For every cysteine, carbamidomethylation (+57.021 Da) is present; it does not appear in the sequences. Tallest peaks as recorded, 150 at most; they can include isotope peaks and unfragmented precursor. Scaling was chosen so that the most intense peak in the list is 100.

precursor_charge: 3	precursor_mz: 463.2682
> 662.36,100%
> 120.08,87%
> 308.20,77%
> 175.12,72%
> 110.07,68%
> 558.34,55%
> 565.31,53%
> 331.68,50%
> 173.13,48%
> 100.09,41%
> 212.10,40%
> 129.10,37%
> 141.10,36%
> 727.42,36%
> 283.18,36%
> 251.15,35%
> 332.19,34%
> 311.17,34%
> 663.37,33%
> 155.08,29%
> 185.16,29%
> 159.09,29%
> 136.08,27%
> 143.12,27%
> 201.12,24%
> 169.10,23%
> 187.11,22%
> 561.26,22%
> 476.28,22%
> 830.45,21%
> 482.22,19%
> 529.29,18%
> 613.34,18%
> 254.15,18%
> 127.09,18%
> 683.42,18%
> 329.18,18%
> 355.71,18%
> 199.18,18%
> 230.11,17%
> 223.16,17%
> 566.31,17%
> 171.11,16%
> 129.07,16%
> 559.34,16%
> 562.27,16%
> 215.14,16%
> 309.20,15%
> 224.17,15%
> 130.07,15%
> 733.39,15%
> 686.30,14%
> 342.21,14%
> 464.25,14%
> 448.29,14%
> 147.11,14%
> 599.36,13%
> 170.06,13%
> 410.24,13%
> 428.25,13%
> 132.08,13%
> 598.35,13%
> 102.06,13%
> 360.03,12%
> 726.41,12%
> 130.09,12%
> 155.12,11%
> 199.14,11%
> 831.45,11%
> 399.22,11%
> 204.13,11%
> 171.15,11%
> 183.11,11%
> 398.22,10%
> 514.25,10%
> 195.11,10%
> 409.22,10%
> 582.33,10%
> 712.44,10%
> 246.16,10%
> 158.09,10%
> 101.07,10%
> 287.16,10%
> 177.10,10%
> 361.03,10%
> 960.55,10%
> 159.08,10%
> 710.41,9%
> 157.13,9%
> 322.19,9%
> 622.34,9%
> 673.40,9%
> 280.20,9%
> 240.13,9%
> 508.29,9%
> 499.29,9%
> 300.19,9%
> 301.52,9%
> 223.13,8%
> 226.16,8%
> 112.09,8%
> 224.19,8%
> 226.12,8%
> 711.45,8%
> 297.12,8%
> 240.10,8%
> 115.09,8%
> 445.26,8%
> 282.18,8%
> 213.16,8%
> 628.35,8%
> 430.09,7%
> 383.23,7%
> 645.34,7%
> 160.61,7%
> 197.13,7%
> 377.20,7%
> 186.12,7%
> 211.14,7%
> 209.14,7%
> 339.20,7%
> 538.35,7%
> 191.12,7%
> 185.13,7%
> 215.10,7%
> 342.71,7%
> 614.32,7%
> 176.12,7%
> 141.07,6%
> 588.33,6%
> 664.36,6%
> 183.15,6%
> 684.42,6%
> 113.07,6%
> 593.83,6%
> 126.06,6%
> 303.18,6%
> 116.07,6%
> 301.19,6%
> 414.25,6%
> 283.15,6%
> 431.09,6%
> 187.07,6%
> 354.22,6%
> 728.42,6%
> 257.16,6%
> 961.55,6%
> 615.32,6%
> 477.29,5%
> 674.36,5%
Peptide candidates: {"HLPPLPAPGVYAR": "99%"}
Precursor error: +4.0 ppm; From protein: NADH-quinone oxidoreductase subunit J (OGH68_21260, A0ABY6ID02); Position in protein: 199-211; Protein's organism: Streptomyces peucetius; Neutral mass: 1386.783 Da
Fragment assignments: 110.07 imm(H), 112.09 imm(R-NH3), 136.08 imm(Y), 158.09 y1-NH3, 175.12 y1, 176.12 y1 isotope, 223.13 b4++, 223.16 a2, 226.12 int APG, 246.16 y2, 251.15 b2, 254.15 int PGV, 282.18 int LPA, 308.20 int LPP, 309.20 int LPP isotope, 331.68 y6++, 332.19 y6++ isotope, 409.22 y3, 445.26 b4, 476.28 int PPLPA, 477.29 int PPLPA isotope, 508.29 y4, 558.34 b5, 559.34 b5 isotope, 565.31 y5, 566.31 y5 isotope, 645.34 y6-NH3, 662.36 y6, 663.37 y6 isotope, 733.39 y7, 830.45 y8

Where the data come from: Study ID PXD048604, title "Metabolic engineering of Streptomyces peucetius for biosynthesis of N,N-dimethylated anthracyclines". Organism(s): Streptomyces peucetius subsp. caesius. The digesting enzyme was trypsin. Instrument: Q Exactive HF (fragmentation by HCD).